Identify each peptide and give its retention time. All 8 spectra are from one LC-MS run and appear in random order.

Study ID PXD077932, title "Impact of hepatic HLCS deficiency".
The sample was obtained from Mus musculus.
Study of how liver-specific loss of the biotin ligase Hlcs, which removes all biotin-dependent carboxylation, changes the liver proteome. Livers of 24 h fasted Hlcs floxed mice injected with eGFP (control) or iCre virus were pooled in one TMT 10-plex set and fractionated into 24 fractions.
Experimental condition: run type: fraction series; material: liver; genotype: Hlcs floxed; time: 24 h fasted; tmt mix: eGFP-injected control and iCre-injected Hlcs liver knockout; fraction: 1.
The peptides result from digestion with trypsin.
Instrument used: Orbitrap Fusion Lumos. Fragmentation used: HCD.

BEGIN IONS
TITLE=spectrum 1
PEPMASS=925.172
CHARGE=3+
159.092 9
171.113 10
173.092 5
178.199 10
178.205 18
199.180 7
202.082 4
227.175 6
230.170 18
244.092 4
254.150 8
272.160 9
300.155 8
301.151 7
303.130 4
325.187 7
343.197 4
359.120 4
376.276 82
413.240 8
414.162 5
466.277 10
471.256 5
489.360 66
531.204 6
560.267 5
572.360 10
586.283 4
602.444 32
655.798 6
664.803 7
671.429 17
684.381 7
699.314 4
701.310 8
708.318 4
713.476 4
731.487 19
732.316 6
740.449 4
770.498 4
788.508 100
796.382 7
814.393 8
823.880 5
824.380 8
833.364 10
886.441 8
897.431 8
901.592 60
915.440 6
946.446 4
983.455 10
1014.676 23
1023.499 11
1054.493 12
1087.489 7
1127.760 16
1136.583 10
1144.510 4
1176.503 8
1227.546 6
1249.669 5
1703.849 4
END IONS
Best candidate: VATAQDDITGDGTTSNVLIIGELLK(tmt) (prob. 99%)
Annotation: y(1) +K(tmt) = 376.276, y(2) +L = 489.360, y(3) +L = 602.444, y(4) +E = 731.487, y(5) +G = 788.508, y(6) +I = 901.592, y(7) +I = 1014.676, y(8) +L = 1127.760, b(2) +VA = 171.113, b(3) +T = 272.160, b(4) +A = 343.197, b(5) +Q = 471.256, b(6) +D = 586.283, b(7) +D = 701.310, b(8) +I = 814.393, b(9) +T = 915.440, b(11) +GD = 1087.489, b(12) +G = 1144.510, y(4)-H2O = 713.476, y(5)-H2O = 770.498, b(3)-H2O = 254.150, b(4)-H2O = 325.187, b(8)-H2O = 796.382, b(9)-H2O = 897.431, b(13)-H2O = 1227.546, int. AT = 173.092, int. LI-CO = 199.180, int. SN = 202.082, int. LI = 227.175, int. QD = 244.092, int. IGE = 300.155, int. TAQ = 301.151, int. TSN = 303.130, int. QDD = 359.120, int. IIGE = 413.240, whole tag = 230.170
Eluted at 63.8 min

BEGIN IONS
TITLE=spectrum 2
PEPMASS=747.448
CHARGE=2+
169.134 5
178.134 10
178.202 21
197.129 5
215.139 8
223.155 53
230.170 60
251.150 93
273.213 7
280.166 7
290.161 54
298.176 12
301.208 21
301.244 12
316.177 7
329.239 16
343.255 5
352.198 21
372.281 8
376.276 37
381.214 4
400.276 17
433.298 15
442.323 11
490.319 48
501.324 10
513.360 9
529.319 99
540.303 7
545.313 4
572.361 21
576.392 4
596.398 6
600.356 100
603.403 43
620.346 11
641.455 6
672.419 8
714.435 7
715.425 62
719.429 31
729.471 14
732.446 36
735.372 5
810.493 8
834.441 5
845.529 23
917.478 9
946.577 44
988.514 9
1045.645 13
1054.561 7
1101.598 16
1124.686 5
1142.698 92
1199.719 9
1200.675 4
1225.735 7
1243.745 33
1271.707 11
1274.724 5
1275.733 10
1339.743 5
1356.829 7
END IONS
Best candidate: HLTPVTLELGGK(tmt) (prob. 99%)
Annotation: y(1) +K(tmt) = 376.276, y(2) +G = 433.298, y(3) +G = 490.319, y(4) +L = 603.403, y(5) +E = 732.446, y(6) +L = 845.529, y(7) +T = 946.577, y(8) +V = 1045.645, y(9) +P = 1142.698, y(10) +T = 1243.745, y(11) +L = 1356.829, b(2) +HL = 251.150, b(3) +T = 352.198, y(5)-H2O = 714.435, y(5)-NH3 = 715.425, y(9)-H2O = 1124.686, y(10)-H2O = 1225.735, a(2) = 223.155, int. PV-CO = 169.134, int. PV = 197.129, int. LT = 215.139, int. TPV-H2O = 280.166, int. TPV = 298.176, int. PVTLE = 540.303, whole tag = 230.170
Eluted at 29.8 min

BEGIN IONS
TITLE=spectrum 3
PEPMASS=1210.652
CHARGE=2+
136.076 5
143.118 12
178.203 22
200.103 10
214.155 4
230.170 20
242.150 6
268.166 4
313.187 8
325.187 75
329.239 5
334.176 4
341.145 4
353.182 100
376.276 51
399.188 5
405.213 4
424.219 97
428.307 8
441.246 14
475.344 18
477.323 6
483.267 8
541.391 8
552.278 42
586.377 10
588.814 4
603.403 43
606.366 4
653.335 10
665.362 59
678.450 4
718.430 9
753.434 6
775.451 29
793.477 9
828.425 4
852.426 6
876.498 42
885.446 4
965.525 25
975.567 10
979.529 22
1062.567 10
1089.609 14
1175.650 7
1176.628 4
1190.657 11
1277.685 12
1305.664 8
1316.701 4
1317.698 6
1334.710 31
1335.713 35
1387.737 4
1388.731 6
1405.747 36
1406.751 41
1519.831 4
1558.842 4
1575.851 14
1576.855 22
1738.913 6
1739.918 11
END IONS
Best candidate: QAGIAQLYGIAGSTNVTGDQVK(tmt) (prob. 98%)
Annotation: y(1) +K(tmt) = 376.276, y(2) +V = 475.344, y(3) +Q = 603.403, y(4) +D = 718.430, y(5) +G = 775.451, y(6) +T = 876.498, y(7) +V = 975.567, y(8) +N = 1089.609, y(9) +T = 1190.657, y(10) +S = 1277.685, y(11) +G = 1334.710, y(12) +A = 1405.747, y(14) +GI = 1575.851, y(15) +Y = 1738.913, b(2) +QA = 200.103, b(5) +GIA = 441.246, y(3)-NH3 = 586.377, y(11)-H2O = 1316.701, y(12)-H2O = 1387.737, y(12)-NH3 = 1388.731, b(4)-NH3 = 353.182, b(5)-NH3 = 424.219, b(6)-NH3 = 552.278, b(7)-NH3 = 665.362, b(8)-NH3 = 828.425, b(9)-NH3 = 885.446, int. QL-CO = 214.155, int. QL = 242.150, int. IAQ = 313.187, int. LYG = 334.176, int. QLY = 405.213, immonium Y = 136.076, whole tag = 230.170, y(11)-H2O isotope = 1317.698, y(11) isotope = 1335.713, y(12) isotope = 1406.751, y(14) isotope = 1576.855, y(15) isotope = 1739.918
Eluted at 57.5 min

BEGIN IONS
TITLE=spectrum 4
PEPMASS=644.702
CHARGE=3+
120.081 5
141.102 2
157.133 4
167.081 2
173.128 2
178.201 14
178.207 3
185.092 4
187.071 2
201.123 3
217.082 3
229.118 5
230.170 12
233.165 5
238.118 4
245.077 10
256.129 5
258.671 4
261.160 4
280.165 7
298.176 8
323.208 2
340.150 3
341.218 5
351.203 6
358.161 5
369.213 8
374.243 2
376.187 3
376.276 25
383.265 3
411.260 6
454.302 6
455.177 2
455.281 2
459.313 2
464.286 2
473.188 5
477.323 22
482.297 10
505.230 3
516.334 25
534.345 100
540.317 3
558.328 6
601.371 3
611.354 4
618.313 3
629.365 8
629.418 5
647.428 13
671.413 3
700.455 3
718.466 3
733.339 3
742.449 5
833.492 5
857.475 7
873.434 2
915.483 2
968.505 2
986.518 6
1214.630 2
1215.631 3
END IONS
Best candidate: APSIIFIDELDAIGTK(tmt) (prob. 99%)
Annotation: y(1) +K(tmt) = 376.276, y(2) +T = 477.323, y(3) +G = 534.345, y(4) +I = 647.428, y(5) +A = 718.466, y(6) +D = 833.492, b(3) +APS = 256.129, b(4) +I = 369.213, b(5) +I = 482.297, b(6) +F = 629.365, b(7) +I = 742.449, b(8) +D = 857.475, b(9) +E = 986.518, b(11) +LD = 1214.630, y(2)-H2O = 459.313, y(3)-H2O = 516.334, y(3)-H2O++ = 258.671, y(4)-H2O = 629.418, y(5)-H2O = 700.455, b(3)-H2O = 238.118, b(4)-H2O = 351.203, b(5)-H2O = 464.286, b(6)-H2O = 611.354, b(9)-H2O = 968.505, a(2) = 141.102, a(4) = 341.218, a(5) = 454.302, a(6) = 601.371, int. PS-H2O = 167.081, int. SI-CO = 173.128, int. PS = 185.092, int. DA = 187.071, int. SI = 201.123, int. DE-CO = 217.082, int. ID = 229.118, int. IF-CO = 233.165, int. DE = 245.077, int. IF = 261.160, int. PSI-H2O = 280.165, int. PSI = 298.176, int. IDE-H2O = 340.150, int. IDE = 358.161, int. IIF = 374.243, int. FID = 376.187, int. PSII = 411.260, int. DELD = 473.188, int. FIDE = 505.230, int. PSIIF = 558.328, int. PSIIFI = 671.413, immonium F = 120.081, whole tag = 230.170
Eluted at 63.5 min

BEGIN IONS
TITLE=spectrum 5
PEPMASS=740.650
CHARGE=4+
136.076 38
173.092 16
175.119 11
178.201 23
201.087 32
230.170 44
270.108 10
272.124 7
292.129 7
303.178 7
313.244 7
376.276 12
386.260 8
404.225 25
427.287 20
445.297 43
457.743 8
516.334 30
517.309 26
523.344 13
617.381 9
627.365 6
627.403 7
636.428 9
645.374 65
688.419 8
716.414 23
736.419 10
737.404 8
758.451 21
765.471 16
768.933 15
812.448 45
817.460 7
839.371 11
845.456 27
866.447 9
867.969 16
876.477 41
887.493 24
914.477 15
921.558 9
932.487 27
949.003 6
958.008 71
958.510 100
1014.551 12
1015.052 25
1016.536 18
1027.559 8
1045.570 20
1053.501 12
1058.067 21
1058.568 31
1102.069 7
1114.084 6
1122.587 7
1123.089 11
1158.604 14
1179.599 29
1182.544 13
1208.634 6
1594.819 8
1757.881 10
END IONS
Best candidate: SK(tmt)AEAESLYQSK(tmt)YEELQITAGR (prob. 99%)
Annotation: y(1) +R = 175.119, y(3) +AG = 303.178, y(4) +T = 404.225, y(5) +I = 517.309, y(7) +LQ = 758.451, y(8) +E = 887.493, y(9) +E = 1016.536, y(10) +Y = 1179.599, y(11)++ +K(tmt) = 768.933, y(12)++ +S = 812.448, y(13)++ +Q = 876.477, y(14)++ +Y = 958.008, y(15)++ +L = 1014.551, y(16)++ +S = 1058.067, y(17)++ +E = 1122.587, b(2) +SK(tmt) = 445.297, b(3) +A = 516.334, b(4) +E = 645.374, b(5) +A = 716.414, b(6) +E = 845.456, b(7) +S = 932.487, b(8) +L = 1045.570, b(9) +Y = 1208.634, y(13)-NH3++ = 867.969, y(14)-H2O++ = 949.003, y(17)-NH3++ = 1114.084, b(2)-H2O = 427.287, b(4)-H2O = 627.365, b(7)-H2O = 914.477, b(7)-H2O++ = 457.743, b(8)-H2O = 1027.559, a(4) = 617.381, a(5) = 688.419, a(6) = 817.460, int. TA = 173.092, int. AE = 201.087, int. AEA = 272.124, int. YQ = 292.129, int. YQSK(tmt) = 736.419, int. SK(tmt)YE = 737.404, immonium Y = 136.076, whole tag = 230.170, y(14)++ isotope = 958.510, y(15)++ isotope = 1015.052, y(16)++ isotope = 1058.568, y(17)++ isotope = 1123.089
Eluted at 43.0 min

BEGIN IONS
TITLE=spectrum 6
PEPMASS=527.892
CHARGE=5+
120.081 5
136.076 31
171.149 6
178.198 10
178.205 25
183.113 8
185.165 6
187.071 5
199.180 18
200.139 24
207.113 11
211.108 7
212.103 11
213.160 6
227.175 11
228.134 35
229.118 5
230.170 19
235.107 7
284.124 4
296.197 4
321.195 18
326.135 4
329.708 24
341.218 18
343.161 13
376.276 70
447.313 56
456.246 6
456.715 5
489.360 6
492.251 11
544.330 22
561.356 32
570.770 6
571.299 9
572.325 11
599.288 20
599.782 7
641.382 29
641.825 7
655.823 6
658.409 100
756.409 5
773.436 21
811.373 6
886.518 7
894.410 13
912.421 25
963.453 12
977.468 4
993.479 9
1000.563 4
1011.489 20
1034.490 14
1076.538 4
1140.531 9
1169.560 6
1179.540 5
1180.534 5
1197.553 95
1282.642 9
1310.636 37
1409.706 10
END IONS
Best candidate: YALNHPDTVEGLVLINIDPNAK(tmt) (prob. 99%)
Annotation: y(1) +K(tmt) = 376.276, y(2) +A = 447.313, y(3) +N = 561.356, y(4) +P = 658.409, y(4)++ = 329.708, y(5) +D = 773.436, y(6) +I = 886.518, y(7) +N = 1000.563, b(2) +YA = 235.107, b(5) +LNH = 599.288, b(7) +PD = 811.373, b(8) +T = 912.421, b(8)++ = 456.715, b(9) +V = 1011.489, b(10) +E = 1140.531, b(10)++ = 570.770, b(11) +G = 1197.553, b(12) +L = 1310.636, b(12)++ = 655.823, b(13) +V = 1409.706, y(3)-NH3 = 544.330, y(4)-NH3 = 641.382, y(4)-NH3++ = 321.195, y(5)-NH3 = 756.409, b(8)-H2O = 894.410, b(9)-H2O = 993.479, b(11)-H2O = 1179.540, b(11)-NH3 = 1180.534, a(2) = 207.113, a(5) = 571.299, a(11) = 1169.560, a(12) = 1282.642, int. LV-CO = 185.165, int. EG = 187.071, int. LI-CO = 199.180, int. LN-CO = 200.139, int. VE-H2O = 211.108, int. PN = 212.103, int. LV = 213.160, int. LI = 227.175, int. LN = 228.134, int. VE = 229.118, int. LIN = 341.218, int. NID = 343.161, int. INID = 456.246, immonium Y = 136.076, whole tag = 230.170
Eluted at 57.0 min

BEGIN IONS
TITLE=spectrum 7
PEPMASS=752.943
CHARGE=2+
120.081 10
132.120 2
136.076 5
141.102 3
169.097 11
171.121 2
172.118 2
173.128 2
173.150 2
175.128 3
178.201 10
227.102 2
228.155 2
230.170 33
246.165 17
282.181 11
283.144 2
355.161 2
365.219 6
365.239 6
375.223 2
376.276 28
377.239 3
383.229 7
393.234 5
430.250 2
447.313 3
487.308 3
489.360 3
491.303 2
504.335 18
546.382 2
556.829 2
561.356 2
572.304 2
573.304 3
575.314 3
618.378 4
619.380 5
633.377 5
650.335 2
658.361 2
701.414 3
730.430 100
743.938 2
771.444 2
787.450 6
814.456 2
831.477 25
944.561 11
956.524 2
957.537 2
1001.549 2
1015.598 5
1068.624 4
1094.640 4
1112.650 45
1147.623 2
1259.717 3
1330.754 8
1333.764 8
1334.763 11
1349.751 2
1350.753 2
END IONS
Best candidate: (tmt)-YPALTPEQK(tmt) (prob. 99%)
Annotation: y(1) +K(tmt) = 376.276, y(2) +Q = 504.335, y(3) +E = 633.377, y(4) +P = 730.430, y(5) +T = 831.477, y(6) +L = 944.561, y(7) +A = 1015.598, y(8) +P = 1112.650, y(8)++ = 556.829, b(1) +(tmt)-Y = 393.234, b(7) = 1001.549, y(2)-NH3 = 487.308, y(5)-NH3 = 814.456, y(8)-H2O = 1094.640, a(1) = 365.239, prec-H2O++ = 743.938, int. PA-CO = 141.102, int. PA = 169.097, int. PE = 227.102, int. PAL = 282.181, int. PEQ = 355.161, int. PALT = 383.229, immonium Y = 136.076, whole tag = 230.170
Eluted at 50.0 min

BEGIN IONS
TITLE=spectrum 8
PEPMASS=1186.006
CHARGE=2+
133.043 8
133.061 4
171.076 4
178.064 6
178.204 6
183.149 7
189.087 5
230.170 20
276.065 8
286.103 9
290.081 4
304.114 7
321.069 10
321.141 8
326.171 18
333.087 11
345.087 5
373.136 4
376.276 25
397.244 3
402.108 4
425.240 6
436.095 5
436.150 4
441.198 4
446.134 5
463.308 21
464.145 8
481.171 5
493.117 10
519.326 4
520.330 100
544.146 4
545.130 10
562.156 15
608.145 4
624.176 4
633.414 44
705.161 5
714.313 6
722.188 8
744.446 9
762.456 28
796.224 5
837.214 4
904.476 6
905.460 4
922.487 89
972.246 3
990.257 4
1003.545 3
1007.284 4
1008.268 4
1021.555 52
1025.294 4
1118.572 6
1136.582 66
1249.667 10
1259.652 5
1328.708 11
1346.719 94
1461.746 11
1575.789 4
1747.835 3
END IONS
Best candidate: STDC(cam)C(cam)GDNDPIDVC(cam)EIGSK(tmt) (prob. 99%)
Annotation: y(1) +K(tmt) = 376.276, y(2) +S = 463.308, y(3) +G = 520.330, y(4) +I = 633.414, y(5) +E = 762.456, y(6) +C(cam) = 922.487, y(7) +V = 1021.555, y(8) +D = 1136.582, y(9) +I = 1249.667, y(10) +P = 1346.719, y(11) +D = 1461.746, y(12) +N = 1575.789, y(14) +GD = 1747.835, b(2) +ST = 189.087, b(3) +D = 304.114, b(4) +C(cam) = 464.145, b(5) +C(cam) = 624.176, b(7) +GD = 796.224, b(9) +ND = 1025.294, y(5)-H2O = 744.446, y(6)-H2O = 904.476, y(6)-NH3 = 905.460, y(7)-H2O = 1003.545, y(8)-H2O = 1118.572, y(10)-H2O = 1328.708, b(2)-H2O = 171.076, b(3)-H2O = 286.103, b(4)-H2O = 446.134, b(9)-H2O = 1007.284, b(9)-NH3 = 1008.268, a(4) = 436.150, int. DC(cam) = 276.065, int. C(cam)E = 290.081, int. C(cam)C(cam) = 321.069, int. DPI = 326.171, int. C(cam)GD = 333.087, int. PIDV = 425.240, int. DC(cam)C(cam) = 436.095, int. DPID = 441.198, int. DC(cam)C(cam)G = 493.117, int. PIDVC(cam)E = 714.313, immonium C(cam) = 133.043, whole tag = 230.170
Eluted at 34.6 min